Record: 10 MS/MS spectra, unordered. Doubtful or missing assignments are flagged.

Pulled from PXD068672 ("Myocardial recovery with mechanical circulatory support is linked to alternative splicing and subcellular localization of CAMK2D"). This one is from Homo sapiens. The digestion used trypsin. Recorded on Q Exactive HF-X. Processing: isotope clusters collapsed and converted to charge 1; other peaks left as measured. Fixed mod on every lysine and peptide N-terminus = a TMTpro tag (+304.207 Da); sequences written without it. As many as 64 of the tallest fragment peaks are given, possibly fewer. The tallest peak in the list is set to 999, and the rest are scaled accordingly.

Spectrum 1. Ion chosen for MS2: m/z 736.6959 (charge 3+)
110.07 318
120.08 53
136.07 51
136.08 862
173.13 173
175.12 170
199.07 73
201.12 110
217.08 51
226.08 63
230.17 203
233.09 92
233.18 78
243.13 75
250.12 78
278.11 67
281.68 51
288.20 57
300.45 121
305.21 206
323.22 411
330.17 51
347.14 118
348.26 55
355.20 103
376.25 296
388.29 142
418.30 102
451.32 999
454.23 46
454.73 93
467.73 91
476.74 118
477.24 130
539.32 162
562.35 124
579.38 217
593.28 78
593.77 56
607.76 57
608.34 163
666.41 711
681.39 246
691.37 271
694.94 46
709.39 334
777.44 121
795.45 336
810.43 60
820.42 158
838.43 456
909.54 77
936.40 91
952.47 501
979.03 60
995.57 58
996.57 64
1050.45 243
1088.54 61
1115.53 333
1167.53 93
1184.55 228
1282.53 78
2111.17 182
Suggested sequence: AYS[Phospho]TENYSLESQK
Confidence: 0.85
Other candidates: AYST[Phospho]ENYSLESQK - 0.10
Cleavages seen: 9 of 12; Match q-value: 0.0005; Source protein: FYVE, RhoGEF and PH domain-containing protein 6 (FGD6, Q6ZV73); Neutral mass: 2207.066 Da
Fragment annotation (first sequence): 136.08 (imm Y), 173.13 (int. SL-CO), 199.07 (int. ES-H2O), 201.12 (int. SL), 217.08 (int. ES), 243.13 (int. LE), 250.12 (int. NY-CO), 278.11 (int. NY), 281.68 (y2-NH3++), 305.21 (tag ion), 330.17 (int. SLE), 348.26 (a1), 376.25 (b1), 451.32 (y1), 539.32 (b2), 562.35 (y2-NH3), 579.38 (y2), 608.34 (b3-H3PO4), 666.41 (y3), 709.39 (b4-H3PO4), 777.44 (y4-H2O), 795.45 (y4), 838.43 (b5-H3PO4), 936.40 (b5), 952.47 (b6-H3PO4), 995.57 (y6), 996.57 (y6 isotope), 1050.45 (b6), 1115.53 (b7-H3PO4), 1282.53 (b8-H2O)

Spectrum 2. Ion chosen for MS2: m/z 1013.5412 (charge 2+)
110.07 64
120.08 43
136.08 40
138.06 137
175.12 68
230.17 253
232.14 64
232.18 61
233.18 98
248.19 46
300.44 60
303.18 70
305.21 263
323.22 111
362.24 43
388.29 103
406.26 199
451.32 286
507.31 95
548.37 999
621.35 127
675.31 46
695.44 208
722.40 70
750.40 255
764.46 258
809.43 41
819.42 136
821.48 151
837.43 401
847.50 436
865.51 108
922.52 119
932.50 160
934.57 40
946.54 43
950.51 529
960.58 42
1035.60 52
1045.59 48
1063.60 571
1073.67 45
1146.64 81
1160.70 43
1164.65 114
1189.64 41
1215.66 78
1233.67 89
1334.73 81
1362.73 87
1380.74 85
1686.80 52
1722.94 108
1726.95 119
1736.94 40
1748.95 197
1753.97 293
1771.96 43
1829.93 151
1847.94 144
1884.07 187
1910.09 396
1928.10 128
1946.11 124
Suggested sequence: TTNESLLTS[Phospho]FPK
Confidence: 0.99
Cleavages seen: 11 of 11; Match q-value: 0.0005; Source protein: RB1-inducible coiled-coil protein 1 (RB1CC1, Q8TDY2); Neutral mass: 2025.068 Da
Fragment annotation: 120.08 (imm F), 305.21 (tag ion), 406.26 (b1), 451.32 (y1), 507.31 (b2), 548.37 (y2), 621.35 (b3), 695.44 (y3), 722.40 (a4), 750.40 (b4), 764.46 (y4-H3PO4), 809.43 (a5), 819.42 (b5-H2O), 837.43 (b5), 865.51 (y5-H3PO4), 922.52 (a6), 932.50 (b6-H2O), 950.51 (b6), 1035.60 (a7), 1045.59 (b7-H2O), 1063.60 (b7), 1146.64 (b8-H2O), 1164.65 (b8), 1233.67 (b9-H3PO4), 1380.74 (b10-H3PO4)

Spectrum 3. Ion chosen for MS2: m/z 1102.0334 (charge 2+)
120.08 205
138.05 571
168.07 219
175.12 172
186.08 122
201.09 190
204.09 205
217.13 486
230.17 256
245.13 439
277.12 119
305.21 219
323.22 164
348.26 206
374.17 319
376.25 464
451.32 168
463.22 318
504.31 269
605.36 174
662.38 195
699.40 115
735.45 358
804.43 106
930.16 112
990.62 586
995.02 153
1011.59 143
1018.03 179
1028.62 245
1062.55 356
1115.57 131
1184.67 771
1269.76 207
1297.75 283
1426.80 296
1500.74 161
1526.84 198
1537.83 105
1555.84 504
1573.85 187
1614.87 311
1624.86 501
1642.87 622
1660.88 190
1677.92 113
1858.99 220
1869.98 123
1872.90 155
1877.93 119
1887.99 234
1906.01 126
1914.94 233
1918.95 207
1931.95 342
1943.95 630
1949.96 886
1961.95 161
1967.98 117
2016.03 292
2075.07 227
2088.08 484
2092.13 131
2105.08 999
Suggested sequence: AQTGPLRSSLEES[Phospho]PFEA
Confidence: 0.75
Other candidates: AQTGPLRSS[Phospho]LEESPFEA - 0.15; AQTGPLRS[Phospho]SLEESPFEA - 0.10
Source protein: Magnesium-dependent phosphatase 1 (MDP1, Q86V88); Neutral mass: 2202.052 Da
Fragment annotation (first sequence): 120.08 (imm F), 201.09 (y2-H2O), 305.21 (tag ion), 348.26 (a1), 374.17 (int. PFE), 376.25 (b1), 463.22 (y4), 504.31 (b2), 605.36 (b3), 662.38 (b4), 1011.59 (b7-NH3), 1028.62 (b7), 1184.67 (b9-H2O), 1297.75 (b10-H2O), 1426.80 (b11-H2O), 1500.74 (y14-H3PO4), 1555.84 (b12-H2O), 1573.85 (b12), 1642.87 (b13-H3PO4), 2016.03 (b16-H3PO4)

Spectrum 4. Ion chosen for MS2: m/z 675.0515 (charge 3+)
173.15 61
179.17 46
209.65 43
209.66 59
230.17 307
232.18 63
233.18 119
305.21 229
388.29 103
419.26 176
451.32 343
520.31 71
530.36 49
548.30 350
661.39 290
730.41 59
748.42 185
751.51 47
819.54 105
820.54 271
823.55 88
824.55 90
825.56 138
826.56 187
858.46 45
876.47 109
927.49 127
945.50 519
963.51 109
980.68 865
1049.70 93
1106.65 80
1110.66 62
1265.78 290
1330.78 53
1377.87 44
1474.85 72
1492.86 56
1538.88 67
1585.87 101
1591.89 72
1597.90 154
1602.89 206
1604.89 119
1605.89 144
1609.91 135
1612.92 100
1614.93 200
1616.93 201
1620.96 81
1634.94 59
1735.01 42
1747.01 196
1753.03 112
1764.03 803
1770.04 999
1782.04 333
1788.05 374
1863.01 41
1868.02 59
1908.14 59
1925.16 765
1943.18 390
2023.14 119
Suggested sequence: NELSQS[Phospho]PKK
Confidence: 0.99
Cleavages seen: 7 of 8; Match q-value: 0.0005; Source protein: Xin actin-binding repeat-containing protein 2 (XIRP2, A4UGR9); Neutral mass: 2022.133 Da
Fragment annotation: 305.21 (tag ion), 419.26 (b1), 451.32 (y1), 520.31 (a2), 548.30 (b2), 661.39 (b3), 730.41 (b4-H2O), 748.42 (b4), 858.46 (b5-H2O), 876.47 (b5), 945.50 (b6-H3PO4), 980.68 (y3), 1049.70 (y4-H3PO4), 1377.87 (y7-H3PO4), 1474.85 (b8-H3PO4), 1604.89 (y8), 1605.89 (y8 isotope), 2023.14 (precursor)

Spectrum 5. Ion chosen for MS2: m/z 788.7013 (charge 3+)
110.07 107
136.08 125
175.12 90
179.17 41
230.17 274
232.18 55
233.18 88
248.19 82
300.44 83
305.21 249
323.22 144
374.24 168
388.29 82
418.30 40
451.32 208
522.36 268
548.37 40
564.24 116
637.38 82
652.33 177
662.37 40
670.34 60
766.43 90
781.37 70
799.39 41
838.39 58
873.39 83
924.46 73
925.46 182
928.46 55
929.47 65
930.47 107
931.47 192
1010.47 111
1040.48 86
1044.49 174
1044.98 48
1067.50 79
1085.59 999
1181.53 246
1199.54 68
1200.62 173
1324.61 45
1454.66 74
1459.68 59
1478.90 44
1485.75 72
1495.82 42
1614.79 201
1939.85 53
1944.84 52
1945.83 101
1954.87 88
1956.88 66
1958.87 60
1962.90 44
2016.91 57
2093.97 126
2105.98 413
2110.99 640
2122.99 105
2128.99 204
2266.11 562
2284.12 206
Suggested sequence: S[Phospho]YDEGLDDYREDAK
Confidence: 0.99
Cleavages seen: 8 of 13; Source protein: Rho GTPase-activating protein 21 (ARHGAP21, Q5T5U3); Neutral mass: 2363.082 Da
Fragment annotation: 136.08 (imm Y), 305.21 (tag ion), 451.32 (y1), 522.36 (y2), 564.24 (int. DYRE), 637.38 (y3), 652.33 (b3-H3PO4), 766.43 (y4), 781.37 (b4-H3PO4), 799.39 (y11-NH3++), 838.39 (b5-H3PO4), 1085.59 (y6), 1181.53 (b8-H3PO4), 1200.62 (y7), 1485.75 (y10), 1614.79 (y11)

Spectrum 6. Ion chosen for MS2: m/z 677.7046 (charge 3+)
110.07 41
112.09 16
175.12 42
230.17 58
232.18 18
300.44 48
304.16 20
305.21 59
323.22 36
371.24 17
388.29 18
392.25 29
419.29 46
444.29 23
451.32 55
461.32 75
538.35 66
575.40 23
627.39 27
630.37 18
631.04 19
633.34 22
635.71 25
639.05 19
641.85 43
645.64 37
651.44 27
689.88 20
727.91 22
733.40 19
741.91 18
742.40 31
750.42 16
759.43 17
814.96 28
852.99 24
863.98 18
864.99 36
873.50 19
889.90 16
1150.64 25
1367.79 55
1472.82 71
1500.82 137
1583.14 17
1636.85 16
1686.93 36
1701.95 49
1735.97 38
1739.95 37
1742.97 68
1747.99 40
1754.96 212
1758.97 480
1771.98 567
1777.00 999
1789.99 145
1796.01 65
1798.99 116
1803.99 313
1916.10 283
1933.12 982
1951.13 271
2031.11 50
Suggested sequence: RPS[Phospho]RPSNSNISK
Confidence: 0.90
Cleavages seen: 5 of 11; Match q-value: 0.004; Source protein: Putative ATP-dependent RNA helicase DHX57 (DHX57, Q6P158); Neutral mass: 2030.092 Da
Fragment annotation: 112.09 (imm R-NH3), 305.21 (tag ion), 392.25 (b4-H3PO4++), 451.32 (y1), 461.32 (b1), 538.35 (y2), 627.39 (b3-H3PO4), 641.85 (b9-H3PO4++), 651.44 (y3), 741.91 (b11-H3PO4++), 742.40 (b11-H3PO4++ isotope), 1150.64 (y8), 1472.82 (y11-H3PO4), 2031.11 (precursor)

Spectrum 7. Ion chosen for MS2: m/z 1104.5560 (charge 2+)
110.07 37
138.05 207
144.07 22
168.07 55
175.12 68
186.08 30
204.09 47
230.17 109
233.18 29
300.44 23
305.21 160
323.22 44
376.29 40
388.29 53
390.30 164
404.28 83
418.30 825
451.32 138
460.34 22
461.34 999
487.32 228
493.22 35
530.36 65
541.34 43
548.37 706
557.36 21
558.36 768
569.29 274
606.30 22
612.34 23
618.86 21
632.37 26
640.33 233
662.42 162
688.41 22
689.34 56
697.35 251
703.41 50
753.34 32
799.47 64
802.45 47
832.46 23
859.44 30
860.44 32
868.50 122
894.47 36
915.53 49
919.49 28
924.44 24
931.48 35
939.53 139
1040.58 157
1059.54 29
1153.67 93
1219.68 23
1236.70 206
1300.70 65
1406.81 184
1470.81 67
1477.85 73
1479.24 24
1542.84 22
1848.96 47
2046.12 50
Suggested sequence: no confident match
Neutral mass: 2207.097 Da

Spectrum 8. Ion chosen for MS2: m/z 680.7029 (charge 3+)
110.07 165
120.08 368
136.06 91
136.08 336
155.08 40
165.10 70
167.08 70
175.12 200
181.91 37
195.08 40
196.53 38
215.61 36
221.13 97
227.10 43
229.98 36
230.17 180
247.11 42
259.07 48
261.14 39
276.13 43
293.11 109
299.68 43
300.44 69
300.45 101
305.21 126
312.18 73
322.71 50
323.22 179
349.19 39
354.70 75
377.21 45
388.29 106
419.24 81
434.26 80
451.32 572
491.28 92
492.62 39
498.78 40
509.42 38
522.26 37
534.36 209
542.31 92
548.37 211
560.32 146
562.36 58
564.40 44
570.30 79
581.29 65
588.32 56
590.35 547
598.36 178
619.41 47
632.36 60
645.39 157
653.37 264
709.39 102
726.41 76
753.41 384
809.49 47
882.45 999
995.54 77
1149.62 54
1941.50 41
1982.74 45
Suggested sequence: unidentified
Neutral mass: 2039.087 Da

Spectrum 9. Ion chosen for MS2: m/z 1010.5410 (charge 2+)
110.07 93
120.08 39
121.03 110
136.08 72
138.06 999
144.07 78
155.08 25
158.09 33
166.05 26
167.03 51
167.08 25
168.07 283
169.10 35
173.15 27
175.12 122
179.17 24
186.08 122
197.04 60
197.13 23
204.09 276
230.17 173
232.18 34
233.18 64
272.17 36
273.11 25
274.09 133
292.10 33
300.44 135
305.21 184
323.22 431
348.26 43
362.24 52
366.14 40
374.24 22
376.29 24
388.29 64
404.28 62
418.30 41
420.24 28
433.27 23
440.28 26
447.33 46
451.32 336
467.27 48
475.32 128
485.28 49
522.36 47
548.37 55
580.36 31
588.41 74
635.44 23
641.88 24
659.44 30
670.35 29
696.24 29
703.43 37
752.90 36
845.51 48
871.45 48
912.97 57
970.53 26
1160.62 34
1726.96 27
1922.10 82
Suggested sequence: no peptide assigned
Neutral mass: 2019.067 Da

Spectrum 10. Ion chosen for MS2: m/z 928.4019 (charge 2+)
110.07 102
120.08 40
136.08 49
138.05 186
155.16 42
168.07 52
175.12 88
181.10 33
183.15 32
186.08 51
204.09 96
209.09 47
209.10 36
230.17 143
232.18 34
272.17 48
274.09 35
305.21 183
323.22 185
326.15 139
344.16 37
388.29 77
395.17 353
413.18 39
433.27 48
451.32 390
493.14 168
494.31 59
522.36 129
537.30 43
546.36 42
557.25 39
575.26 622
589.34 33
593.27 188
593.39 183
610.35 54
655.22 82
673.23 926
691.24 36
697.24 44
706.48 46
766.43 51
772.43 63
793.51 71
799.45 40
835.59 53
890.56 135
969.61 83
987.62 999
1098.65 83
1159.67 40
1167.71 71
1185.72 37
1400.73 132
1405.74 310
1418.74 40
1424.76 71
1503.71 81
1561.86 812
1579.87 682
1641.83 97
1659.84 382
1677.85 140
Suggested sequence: not identified
Neutral mass: 1854.789 Da